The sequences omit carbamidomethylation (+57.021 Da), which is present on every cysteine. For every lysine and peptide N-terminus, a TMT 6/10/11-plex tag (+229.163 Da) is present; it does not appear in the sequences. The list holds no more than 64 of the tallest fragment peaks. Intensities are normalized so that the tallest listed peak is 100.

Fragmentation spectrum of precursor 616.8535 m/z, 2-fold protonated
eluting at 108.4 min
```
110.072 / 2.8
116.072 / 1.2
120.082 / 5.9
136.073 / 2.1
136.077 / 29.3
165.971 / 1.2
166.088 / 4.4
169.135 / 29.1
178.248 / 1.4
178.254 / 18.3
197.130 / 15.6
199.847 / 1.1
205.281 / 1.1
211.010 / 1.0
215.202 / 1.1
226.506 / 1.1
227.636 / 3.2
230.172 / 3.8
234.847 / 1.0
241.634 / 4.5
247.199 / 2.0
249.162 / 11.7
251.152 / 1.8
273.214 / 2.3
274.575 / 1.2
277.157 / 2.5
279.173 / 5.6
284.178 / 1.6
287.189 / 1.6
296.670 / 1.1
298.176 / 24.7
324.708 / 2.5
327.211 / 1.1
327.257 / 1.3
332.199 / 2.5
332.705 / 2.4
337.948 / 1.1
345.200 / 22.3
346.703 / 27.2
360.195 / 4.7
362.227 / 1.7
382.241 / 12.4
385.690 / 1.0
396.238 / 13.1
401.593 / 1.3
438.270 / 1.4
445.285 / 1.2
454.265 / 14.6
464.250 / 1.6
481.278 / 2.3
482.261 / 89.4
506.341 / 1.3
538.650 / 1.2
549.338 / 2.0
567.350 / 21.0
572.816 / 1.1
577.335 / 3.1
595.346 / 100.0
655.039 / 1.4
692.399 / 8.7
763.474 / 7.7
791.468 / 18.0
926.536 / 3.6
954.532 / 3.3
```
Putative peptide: DHLPVYLF, very strong, 99%
Modifications: only the fixed ones
Error: +9.8 ppm
Protein match: PAS modulated sigma54 specific transcriptional regulator, Fis family (Dhaf_1727, B8FPV9)
Location: 392-399
Residues whose order the peaks leave open: none
Assigned peaks:
mz,ion
110.072,immonium H
120.082,immonium F
136.077,immonium Y
166.088,y_1
169.135,PV-CO internal
197.130,PV internal
230.172,cleaved tag
249.162,YL-CO internal
251.152,HL internal
277.157,YL internal
279.173,y_2
345.200,b_1
346.703,b_4^2+
360.195,PVY internal
396.238,b_5^2+
454.265,a_2
464.250,b_2-H2O
482.261,b_2
567.350,a_3
577.335,b_3-H2O
595.346,b_3
692.399,b_4
763.474,a_5
791.468,b_5
926.536,a_6
954.532,b_6

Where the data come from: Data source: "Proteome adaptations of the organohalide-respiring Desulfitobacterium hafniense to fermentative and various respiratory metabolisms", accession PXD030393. Organism(s): Desulfitobacterium hafniense DCB-2. Proteins were cut into peptides with trypsin. How were the spectra acquired? On Orbitrap Fusion Lumos, using HCD.